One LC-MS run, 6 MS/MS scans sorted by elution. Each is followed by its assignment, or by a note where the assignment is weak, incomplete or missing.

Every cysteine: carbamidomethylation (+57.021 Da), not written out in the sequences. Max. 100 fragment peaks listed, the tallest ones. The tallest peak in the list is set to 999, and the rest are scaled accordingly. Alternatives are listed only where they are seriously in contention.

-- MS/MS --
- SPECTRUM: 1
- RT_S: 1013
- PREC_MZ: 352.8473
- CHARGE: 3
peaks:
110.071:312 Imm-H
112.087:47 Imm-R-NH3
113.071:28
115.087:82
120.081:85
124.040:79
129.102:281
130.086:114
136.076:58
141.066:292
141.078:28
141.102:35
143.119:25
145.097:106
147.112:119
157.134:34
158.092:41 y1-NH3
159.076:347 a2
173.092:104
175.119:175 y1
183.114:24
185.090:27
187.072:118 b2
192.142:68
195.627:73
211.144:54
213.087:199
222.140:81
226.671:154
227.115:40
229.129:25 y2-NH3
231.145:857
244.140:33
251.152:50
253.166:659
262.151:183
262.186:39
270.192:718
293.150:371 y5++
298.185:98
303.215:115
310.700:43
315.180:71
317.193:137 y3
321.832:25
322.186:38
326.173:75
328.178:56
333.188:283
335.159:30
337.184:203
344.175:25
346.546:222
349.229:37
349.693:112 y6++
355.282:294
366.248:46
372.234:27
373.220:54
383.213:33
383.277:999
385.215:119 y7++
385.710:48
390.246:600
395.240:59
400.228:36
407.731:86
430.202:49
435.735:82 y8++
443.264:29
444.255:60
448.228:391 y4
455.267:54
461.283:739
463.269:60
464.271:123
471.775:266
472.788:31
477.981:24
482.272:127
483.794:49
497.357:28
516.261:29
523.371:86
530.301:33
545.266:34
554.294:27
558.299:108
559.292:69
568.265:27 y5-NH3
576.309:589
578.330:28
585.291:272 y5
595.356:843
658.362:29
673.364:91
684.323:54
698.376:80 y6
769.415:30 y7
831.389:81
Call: GETALHMAAR (prob. 99%)
Elemental formula: C43H73N15O14S
Precursor error: +1.8 ppm
Backbone bonds with an ion: 7 of 9
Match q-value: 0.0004
Likely also present: LRLPDASRK, 3+, precursor 352.55. Ions: 147.11 is y1 | 270.19 is b2 | 303.22 is y2 | 383.28 is b3 | 390.25 is y3 | 461.28 is y4 | 576.31 is y5 | 595.36 is b5 | 673.36 is y6

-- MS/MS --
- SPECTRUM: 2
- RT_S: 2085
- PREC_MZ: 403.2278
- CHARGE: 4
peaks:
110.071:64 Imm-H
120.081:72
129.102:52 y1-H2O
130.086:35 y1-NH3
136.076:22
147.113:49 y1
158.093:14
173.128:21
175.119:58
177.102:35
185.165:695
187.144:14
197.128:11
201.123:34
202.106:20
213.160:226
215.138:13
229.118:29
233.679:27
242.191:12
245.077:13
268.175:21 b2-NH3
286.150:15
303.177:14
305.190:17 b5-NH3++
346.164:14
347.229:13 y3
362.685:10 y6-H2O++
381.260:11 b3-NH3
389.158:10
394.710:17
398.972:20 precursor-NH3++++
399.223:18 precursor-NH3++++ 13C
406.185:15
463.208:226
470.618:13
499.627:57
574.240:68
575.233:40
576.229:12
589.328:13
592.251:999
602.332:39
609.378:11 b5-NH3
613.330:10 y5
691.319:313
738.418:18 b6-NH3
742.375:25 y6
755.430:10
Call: KRILDEIEEHSIK (prob. 90%)
Elemental formula: C70H120N20O23
Precursor error: -0.9 ppm
Backbone bonds with an ion: 4 of 12
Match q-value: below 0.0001

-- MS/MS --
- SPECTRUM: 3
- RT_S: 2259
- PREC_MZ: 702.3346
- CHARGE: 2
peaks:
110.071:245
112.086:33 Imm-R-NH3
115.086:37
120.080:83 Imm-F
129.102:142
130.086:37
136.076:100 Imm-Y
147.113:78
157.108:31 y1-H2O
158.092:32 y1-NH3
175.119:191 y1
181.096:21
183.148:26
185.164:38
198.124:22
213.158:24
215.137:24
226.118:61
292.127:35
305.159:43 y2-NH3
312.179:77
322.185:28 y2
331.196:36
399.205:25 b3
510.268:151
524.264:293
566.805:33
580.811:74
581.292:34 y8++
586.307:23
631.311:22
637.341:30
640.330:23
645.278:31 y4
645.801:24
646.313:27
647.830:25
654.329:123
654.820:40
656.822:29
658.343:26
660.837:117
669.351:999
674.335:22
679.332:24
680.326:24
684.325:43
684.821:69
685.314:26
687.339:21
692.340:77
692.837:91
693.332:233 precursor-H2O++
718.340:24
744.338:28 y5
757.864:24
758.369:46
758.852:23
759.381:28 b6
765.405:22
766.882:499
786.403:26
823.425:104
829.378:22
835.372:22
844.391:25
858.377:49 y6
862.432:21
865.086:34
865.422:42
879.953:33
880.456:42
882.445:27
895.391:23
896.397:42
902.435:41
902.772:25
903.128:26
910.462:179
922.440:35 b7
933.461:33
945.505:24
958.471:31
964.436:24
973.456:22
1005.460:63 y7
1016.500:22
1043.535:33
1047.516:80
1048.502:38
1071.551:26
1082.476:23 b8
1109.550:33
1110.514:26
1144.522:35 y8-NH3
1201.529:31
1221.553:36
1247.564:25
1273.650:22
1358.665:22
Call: QNRFNVYCFR (prob. 99%)
Elemental formula: C62H90N20O16S
Precursor error: -1.3 ppm
Backbone bonds with an ion: 8 of 9
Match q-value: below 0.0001

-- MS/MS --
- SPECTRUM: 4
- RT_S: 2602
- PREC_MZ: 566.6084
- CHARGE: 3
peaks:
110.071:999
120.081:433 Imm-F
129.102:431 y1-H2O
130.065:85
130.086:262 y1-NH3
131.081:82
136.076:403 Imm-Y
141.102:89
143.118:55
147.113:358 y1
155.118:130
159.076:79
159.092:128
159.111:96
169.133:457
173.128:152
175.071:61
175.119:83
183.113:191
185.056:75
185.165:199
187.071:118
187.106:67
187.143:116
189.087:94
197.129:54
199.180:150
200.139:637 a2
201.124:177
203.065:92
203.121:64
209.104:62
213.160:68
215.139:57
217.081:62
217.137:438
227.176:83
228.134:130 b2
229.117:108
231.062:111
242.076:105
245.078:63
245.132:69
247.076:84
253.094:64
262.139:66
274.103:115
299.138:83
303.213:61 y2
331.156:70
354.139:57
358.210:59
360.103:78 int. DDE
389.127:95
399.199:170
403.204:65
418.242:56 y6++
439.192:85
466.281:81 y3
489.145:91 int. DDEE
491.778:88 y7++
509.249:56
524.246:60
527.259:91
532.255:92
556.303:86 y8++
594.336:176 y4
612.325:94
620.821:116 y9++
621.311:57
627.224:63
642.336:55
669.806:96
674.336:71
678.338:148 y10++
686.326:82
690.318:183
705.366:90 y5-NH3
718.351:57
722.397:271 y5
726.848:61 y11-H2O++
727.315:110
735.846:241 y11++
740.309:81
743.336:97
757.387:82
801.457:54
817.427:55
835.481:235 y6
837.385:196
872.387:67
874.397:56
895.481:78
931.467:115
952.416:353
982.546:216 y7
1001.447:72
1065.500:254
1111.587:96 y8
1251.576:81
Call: NLDDEEFLQQYRK (prob. 99%)
Elemental formula: C74H112N20O26
Precursor error: -1.3 ppm
Backbone bonds with an ion: 11 of 12
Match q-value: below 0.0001

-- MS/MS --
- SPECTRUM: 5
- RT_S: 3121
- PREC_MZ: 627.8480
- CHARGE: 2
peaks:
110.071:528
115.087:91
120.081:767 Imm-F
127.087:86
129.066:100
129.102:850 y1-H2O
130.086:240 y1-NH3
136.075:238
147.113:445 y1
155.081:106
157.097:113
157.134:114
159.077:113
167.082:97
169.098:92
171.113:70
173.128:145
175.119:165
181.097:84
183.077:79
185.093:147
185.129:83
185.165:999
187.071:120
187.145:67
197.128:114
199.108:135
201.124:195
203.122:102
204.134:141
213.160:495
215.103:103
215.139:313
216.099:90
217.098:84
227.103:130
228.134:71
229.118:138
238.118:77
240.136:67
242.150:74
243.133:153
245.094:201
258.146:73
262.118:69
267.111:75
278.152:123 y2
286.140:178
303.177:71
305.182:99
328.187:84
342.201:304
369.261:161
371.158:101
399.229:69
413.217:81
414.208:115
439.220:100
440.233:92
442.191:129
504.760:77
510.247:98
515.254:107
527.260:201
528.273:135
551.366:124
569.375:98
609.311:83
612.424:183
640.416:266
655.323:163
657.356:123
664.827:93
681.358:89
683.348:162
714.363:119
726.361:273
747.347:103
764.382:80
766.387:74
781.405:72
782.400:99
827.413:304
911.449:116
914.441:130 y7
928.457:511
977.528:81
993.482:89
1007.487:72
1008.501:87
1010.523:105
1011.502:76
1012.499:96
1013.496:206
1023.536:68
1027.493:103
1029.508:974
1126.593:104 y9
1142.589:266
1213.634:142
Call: KLVDQFFVMK (prob. 90%)
Elemental formula: C60H95N13O14S
Precursor error: -2.2 ppm
Backbone bonds with an ion: 4 of 9
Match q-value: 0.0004
Likely also present: IVEIVDAITTTAQSHQR, 3+, precursor 628.00. Ions: 175.12 is y1 | 213.16 is b2 | 303.18 is y2 | 342.20 is b3 | 440.23 is y3 | 655.32 is y5 | 726.36 is y6 | 827.41 is y7 | 928.46 is y8 | 1029.51 is y9 | 1142.59 is y10

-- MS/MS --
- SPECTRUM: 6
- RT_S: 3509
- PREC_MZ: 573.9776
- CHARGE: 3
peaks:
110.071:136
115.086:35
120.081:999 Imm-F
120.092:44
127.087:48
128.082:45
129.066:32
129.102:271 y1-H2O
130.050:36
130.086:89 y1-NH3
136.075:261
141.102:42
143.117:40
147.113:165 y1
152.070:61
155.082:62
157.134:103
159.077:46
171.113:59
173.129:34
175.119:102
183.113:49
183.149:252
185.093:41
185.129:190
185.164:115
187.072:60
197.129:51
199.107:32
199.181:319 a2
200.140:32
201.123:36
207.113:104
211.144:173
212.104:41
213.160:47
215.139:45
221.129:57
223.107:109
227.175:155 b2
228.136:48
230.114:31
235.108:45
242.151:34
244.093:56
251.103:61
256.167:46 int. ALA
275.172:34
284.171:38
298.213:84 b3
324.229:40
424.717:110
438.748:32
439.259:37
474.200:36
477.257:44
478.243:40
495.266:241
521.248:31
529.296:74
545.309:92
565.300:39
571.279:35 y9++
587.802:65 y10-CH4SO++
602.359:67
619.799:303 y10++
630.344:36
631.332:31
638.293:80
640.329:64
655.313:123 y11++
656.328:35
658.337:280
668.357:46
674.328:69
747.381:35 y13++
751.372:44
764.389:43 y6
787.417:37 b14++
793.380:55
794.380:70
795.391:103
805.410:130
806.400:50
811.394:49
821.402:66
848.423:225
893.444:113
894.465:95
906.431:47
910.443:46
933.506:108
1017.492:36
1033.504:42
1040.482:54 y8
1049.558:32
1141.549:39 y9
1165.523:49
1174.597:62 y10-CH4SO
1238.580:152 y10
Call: ILALAPTFEM[Oxidation]NPMKK (prob. 65%); alternatively ILALAPTFEMNPM[Oxidation]KK (prob. 35%)

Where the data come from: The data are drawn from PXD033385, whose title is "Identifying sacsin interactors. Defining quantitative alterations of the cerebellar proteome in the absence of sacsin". Organisms in this study: Homo sapiens and Mus musculus. The study asks what sacsin, the protein lost in the neurodegenerative ataxia ARSACS, does in neurons. Endogenous sacsin was immunoprecipitated from SH-SY5Y cells differentiated into neurons, with SACS knockout cells as the negative control, to find its interactors. Label-free proteomics compared cerebella of 5-month-old Sacs knockout and wild-type mice (3 each, each injected twice). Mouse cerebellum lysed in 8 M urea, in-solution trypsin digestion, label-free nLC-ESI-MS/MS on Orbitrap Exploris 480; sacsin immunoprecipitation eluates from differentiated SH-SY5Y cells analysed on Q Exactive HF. Sample details: strain: C57BL/6; material: cerebellum; genotype: Sacs knockout; extract: whole tissue lysate (8 M urea); method: Orbitrap Exploris 480. For digestion, trypsin was used. For these spectra the fragmentation method was HCD.